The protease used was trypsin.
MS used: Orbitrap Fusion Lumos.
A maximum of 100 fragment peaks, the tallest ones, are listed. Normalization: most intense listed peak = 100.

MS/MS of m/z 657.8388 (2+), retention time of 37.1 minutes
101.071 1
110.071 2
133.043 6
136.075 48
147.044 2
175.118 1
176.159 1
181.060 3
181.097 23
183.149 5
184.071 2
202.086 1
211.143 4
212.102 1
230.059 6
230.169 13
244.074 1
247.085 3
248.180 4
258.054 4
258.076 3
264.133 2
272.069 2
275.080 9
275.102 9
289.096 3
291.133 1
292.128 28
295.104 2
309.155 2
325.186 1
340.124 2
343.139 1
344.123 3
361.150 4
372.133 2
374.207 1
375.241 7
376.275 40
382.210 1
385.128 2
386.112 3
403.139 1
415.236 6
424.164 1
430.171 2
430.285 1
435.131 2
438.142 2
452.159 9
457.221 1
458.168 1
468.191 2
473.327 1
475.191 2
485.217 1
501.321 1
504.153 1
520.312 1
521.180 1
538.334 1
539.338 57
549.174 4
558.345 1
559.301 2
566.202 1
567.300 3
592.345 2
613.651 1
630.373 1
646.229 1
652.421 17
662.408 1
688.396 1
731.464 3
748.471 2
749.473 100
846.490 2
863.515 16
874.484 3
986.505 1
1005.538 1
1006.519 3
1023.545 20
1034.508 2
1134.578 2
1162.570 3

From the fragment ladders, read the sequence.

Precursor m/z 657.8388, charge 2+, neutral mass 1313.663 Da.

y ions in order from the C-terminus, measured from water plus a proton (19.018):
y1 376.275: +357.257 = K(+229.16)
y2 539.338: +163.063 = Y
y3 652.421: +113.083 = L/I
y4 749.473: +97.052 = P
y5 863.515: +114.042 = N
y6 1023.545: +160.030 = C(+57.02)
Beyond the last y ion, up to the whole peptide (MH+): 291.13 = a mass that would fit Q + Y

We read the b series from the N-terminus, starting from a proton (1.007):
b2 292.128: +291.121 = a mass that would fit Q + Y
b3 452.159: +160.031 = C(+57.02)
b4 566.202: +114.043 = N

These singly charged ions give only part of the sequence: <291.121>C[+57.0215]NPLYK[+229.1629]. Leu and Ile weigh the same, so both are written L.

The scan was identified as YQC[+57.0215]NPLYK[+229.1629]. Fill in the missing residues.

YQ accounts for the 291.121 gap (calc. 291.122).
Whole peptide: calculated 1313.664 Da, measured 1313.663.

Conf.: near certain, 99%
Assigned peaks:
ion	m/z
y(1)+	376.28
y(2)+	539.34
y(3)+	652.42
y(4)+	749.47
y(4)++	375.24
y(5)+	863.52
y(6)+	1023.55
b(2)+	292.13
b(3)+	452.16
b(4)+	566.20
y(4)-H2O+	731.46
y(5)-NH3+	846.49
y(6)-NH3+	1006.52
y(7)-NH3+	1134.58
b(2)-NH3+	275.10
b(3)-NH3+	435.13
b(4)-NH3+	549.17
b(5)-NH3+	646.23
a(2)+	264.13
a(3)+	424.16
internal-PL-CO	183.15
internal-PL	211.14
internal-NP	212.10
internal-C[+57.0215]N-CO	247.09
internal-C[+57.0215]N	275.08
internal-QC[+57.0215]	289.10
internal-NPL	325.19
internal-C[+57.0215]NP	372.13
internal-PLY	374.21
internal-QC[+57.0215]N	403.14
internal-C[+57.0215]NPL	485.22
imm(Q)	101.07
imm(C(cam))	133.04
imm(Y)	136.08
tag ion	230.17